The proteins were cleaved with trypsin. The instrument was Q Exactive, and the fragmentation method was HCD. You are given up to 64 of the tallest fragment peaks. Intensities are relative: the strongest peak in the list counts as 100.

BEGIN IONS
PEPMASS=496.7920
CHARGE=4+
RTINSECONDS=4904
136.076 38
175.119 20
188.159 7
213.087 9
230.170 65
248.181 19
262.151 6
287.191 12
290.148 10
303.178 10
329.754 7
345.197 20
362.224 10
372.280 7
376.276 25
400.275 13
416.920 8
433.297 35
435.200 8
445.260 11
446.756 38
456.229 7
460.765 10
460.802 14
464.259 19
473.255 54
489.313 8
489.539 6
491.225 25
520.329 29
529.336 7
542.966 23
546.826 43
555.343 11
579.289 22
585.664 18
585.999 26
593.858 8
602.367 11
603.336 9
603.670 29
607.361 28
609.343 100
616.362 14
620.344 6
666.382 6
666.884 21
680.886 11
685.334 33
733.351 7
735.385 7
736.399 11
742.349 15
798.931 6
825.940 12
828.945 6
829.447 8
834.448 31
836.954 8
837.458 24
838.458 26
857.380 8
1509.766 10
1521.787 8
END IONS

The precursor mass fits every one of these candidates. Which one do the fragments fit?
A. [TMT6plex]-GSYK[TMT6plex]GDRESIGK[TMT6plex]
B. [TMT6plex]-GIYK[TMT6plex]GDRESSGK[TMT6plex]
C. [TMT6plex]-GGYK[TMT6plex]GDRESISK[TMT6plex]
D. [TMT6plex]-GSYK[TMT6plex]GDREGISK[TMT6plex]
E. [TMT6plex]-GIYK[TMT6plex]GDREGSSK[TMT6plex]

The answer is [TMT6plex]-GIYK[TMT6plex]GDRESSGK[TMT6plex], option B. A count of matched b and y ions gives 4 for A, 12 for B, 2 for C, 3 for D and 10 for E.

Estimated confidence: 0.99
Assigned peaks:
immonium Y 136.08
cleaved tag 230.17
b1+ 287.19
a2+ 372.28
y1+ 376.28
b2+ 400.28
b7+++ 416.92
y2+ 433.30
y6++ 446.76
b4++ 460.80
b5++ 489.31
y3+ 520.33
b6++ 546.83
y4+ 607.36
b7-NH3++ 616.36
b8-NH3++ 680.89
y5+ 736.40